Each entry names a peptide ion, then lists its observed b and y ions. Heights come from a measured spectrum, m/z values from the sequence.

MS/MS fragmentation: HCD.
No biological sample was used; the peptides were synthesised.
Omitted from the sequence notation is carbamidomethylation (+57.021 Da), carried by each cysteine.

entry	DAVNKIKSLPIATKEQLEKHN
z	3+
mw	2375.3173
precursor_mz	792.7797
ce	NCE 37
ProductMz | I(rel) | ion
----- | ----- | -----
133.061 | 0.18 | y1
187.071 | 0.58 | b2
270.120 | 1.00 | y2
286.140 | 0.35 | b3
398.215 | 0.23 | y3
400.183 | 0.13 | b4
513.272 | 0.05 | y8²⁺
527.257 | 0.15 | y4
528.278 | 0.14 | b5
533.816 | 0.04 | b10²⁺
563.796 | 0.05 | y9²⁺
599.315 | 0.08 | y10²⁺
640.341 | 0.12 | y5
641.362 | 0.40 | b6
704.383 | 0.17 | y12²⁺
804.970 | 0.10 | b15²⁺
856.489 | 0.08 | b8
868.489 | 0.08 | y15²⁺
868.999 | 0.09 | b16²⁺
897.442 | 0.21 | y7
925.541 | 0.08 | b17²⁺
969.573 | 0.12 | b9
1025.537 | 0.11 | y8
1046.100 | 0.05 | y18²⁺
1126.585 | 0.12 | y9
1197.622 | 0.13 | y10
1407.759 | 0.06 | y12

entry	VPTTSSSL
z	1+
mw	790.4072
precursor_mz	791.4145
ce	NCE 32
ProductMz | I(rel) | ion
----- | ----- | -----
197.128 | 0.47 | b2
219.134 | 0.13 | y2
298.176 | 0.34 | b3
306.166 | 0.15 | y3
393.198 | 0.07 | y4
399.224 | 0.36 | b4
486.256 | 0.20 | b5
494.246 | 0.15 | y5
573.288 | 0.19 | b6
660.320 | 0.15 | b7
692.346 | 1.00 | y7

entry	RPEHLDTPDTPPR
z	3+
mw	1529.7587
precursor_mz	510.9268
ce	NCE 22
ProductMz | I(rel) | ion
----- | ----- | -----
260.635 | 0.01 | b4²⁺
317.177 | 0.03 | b5²⁺
341.680 | 0.18 | y6²⁺
369.224 | 0.03 | y3
374.690 | 0.12 | b6²⁺
392.203 | 0.05 | y7²⁺
425.214 | 0.16 | b7²⁺
470.272 | 0.07 | y4
473.741 | 0.01 | b8²⁺
506.259 | 0.01 | y9²⁺
520.263 | 0.05 | b4
531.254 | 0.08 | b9²⁺
581.778 | 0.02 | b10²⁺
585.299 | 0.03 | y5
678.831 | 0.11 | b12²⁺
682.352 | 0.12 | y6
687.836 | 1.00 | y12²⁺
748.374 | 0.03 | b6
783.400 | 0.02 | y7
849.421 | 0.06 | b7
898.427 | 0.02 | y8

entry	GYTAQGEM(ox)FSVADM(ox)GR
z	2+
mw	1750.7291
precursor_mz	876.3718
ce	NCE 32
ProductMz | I(rel) | ion
----- | ----- | -----
175.119 | 0.10 | y1
221.092 | 0.56 | b2
232.140 | 0.15 | y2
322.140 | 0.78 | b3
379.176 | 0.57 | y3
393.177 | 0.17 | b4
494.203 | 0.37 | y4
521.235 | 0.06 | b5
565.240 | 0.84 | y5
578.257 | 0.06 | b6
664.308 | 0.32 | y6
680.287 | 0.14 | y12²⁺
707.299 | 0.07 | b7
715.806 | 0.05 | y13²⁺
751.340 | 0.80 | y7
898.409 | 0.57 | y8
1045.444 | 0.36 | y9
1174.487 | 0.17 | y10
1231.508 | 1.00 | y11
1359.567 | 0.22 | y12
1430.604 | 0.09 | y13

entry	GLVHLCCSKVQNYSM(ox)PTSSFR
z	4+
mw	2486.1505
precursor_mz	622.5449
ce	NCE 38
ProductMz | I(rel) | ion
----- | ----- | -----
171.113 | 0.20 | b2
175.119 | 0.31 | y1
347.680 | 0.07 | y6²⁺
407.240 | 0.18 | b4
409.219 | 0.05 | y3
466.232 | 0.03 | b12³⁺
496.251 | 0.28 | y4
520.324 | 0.11 | b5
528.260 | 0.05 | b9²⁺
546.245 | 0.02 | y9²⁺
577.794 | 0.05 | b10²⁺
597.299 | 0.21 | y5
641.823 | 0.07 | b11²⁺
680.355 | 0.09 | b6
694.352 | 1.00 | y6
698.845 | 0.08 | b12²⁺
780.377 | 0.05 | b13²⁺
840.385 | 0.07 | b7
841.387 | 0.04 | y7
927.418 | 0.06 | b8
928.419 | 0.04 | y8
1055.512 | 0.04 | b9

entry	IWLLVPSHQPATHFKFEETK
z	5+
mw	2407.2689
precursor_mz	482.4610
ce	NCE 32
ProductMz | I(rel) | ion
----- | ----- | -----
147.113 | 0.19 | y1
248.160 | 0.50 | y2
300.171 | 0.93 | b2
327.161 | 0.01 | y5²⁺
355.850 | 0.02 | y8³⁺
377.203 | 0.08 | y3
391.208 | 0.02 | y6²⁺
413.255 | 0.49 | b3
445.563 | 0.03 | y11³⁺
464.742 | 0.07 | y7²⁺
488.249 | 0.05 | y12³⁺
506.246 | 0.06 | y4
526.339 | 0.06 | b4
533.272 | 0.14 | y8²⁺
533.935 | 0.27 | y13³⁺
562.946 | 0.18 | y14³⁺
583.796 | 0.09 | y9²⁺
595.297 | 1.00 | y15³⁺
619.314 | 0.07 | y10²⁺
628.320 | 0.18 | y16³⁺
653.314 | 0.25 | y5
667.841 | 0.61 | y11²⁺
731.870 | 0.06 | y12²⁺
781.409 | 0.20 | y6
800.399 | 0.12 | y13²⁺
843.915 | 0.13 | y14²⁺
892.442 | 0.24 | y15²⁺
928.477 | 0.23 | y7
941.976 | 0.02 | y16²⁺
1065.536 | 0.07 | y8
1166.584 | 0.04 | y9
1237.621 | 0.03 | y10
1334.674 | 0.21 | y11

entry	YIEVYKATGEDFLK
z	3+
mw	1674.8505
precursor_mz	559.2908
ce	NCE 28
ProductMz | I(rel) | ion
----- | ----- | -----
147.113 | 0.08 | y1
260.197 | 0.02 | y2
277.155 | 0.14 | b2
326.171 | 0.01 | y5²⁺
406.197 | 0.04 | b3
407.265 | 0.05 | y3
504.772 | 0.08 | y9²⁺
505.266 | 0.05 | b4
522.292 | 0.04 | y4
586.303 | 0.17 | y10²⁺
635.838 | 0.15 | y11²⁺
700.359 | 1.00 | y12²⁺
708.356 | 0.07 | y6
756.901 | 0.21 | y13²⁺
809.404 | 0.13 | y7
880.441 | 0.23 | y8
1008.536 | 0.09 | y9
1171.599 | 0.07 | y10

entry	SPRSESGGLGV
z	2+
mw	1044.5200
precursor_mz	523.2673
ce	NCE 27
ProductMz | I(rel) | ion
----- | ----- | -----
118.086 | 0.15 | y1
175.108 | 0.73 | y2
288.192 | 0.06 | y3
341.193 | 0.02 | b3
345.213 | 0.01 | y4
379.675 | 0.08 | b8²⁺
436.217 | 0.12 | b9²⁺
464.728 | 0.12 | b10²⁺
557.268 | 0.07 | b5
644.300 | 0.05 | b6
701.321 | 0.09 | b7
758.343 | 0.69 | b8
861.442 | 0.01 | y9
871.427 | 1.00 | b9
928.448 | 0.37 | b10